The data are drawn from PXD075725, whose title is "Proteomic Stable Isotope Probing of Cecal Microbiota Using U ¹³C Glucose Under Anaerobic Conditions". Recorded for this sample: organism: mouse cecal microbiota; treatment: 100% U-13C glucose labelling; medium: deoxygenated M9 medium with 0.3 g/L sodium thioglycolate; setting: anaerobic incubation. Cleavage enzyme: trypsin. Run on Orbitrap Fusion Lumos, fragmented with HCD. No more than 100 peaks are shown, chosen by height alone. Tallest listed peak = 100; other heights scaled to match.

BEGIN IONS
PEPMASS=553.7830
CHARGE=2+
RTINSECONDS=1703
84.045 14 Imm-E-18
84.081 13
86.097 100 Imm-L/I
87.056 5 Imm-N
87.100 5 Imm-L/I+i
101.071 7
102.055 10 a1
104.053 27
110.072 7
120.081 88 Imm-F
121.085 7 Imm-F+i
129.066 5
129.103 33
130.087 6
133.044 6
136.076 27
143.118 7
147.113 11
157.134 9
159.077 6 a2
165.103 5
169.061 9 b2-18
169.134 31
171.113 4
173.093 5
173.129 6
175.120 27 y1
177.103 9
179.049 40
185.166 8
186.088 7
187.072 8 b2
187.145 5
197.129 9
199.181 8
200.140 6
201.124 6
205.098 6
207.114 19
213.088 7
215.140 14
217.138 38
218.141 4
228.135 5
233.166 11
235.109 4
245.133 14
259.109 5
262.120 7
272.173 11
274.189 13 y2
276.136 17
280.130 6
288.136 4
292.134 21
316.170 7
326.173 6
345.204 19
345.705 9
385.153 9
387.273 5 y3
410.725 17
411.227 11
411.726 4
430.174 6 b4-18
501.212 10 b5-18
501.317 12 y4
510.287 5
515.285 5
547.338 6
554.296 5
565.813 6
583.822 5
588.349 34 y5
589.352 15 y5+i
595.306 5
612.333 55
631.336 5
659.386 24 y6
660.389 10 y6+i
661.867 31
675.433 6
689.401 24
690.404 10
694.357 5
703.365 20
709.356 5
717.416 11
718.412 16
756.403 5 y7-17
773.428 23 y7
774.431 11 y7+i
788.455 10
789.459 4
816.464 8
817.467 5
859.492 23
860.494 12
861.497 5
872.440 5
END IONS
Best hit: EGFNASNIVR (99%)
Monoisotopic mass: 1105.5516 Da
Matched intensity: 34%
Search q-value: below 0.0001
Precursor neutral mass: 1105.551 Da
Order not fixed by the main ion series: E1-G2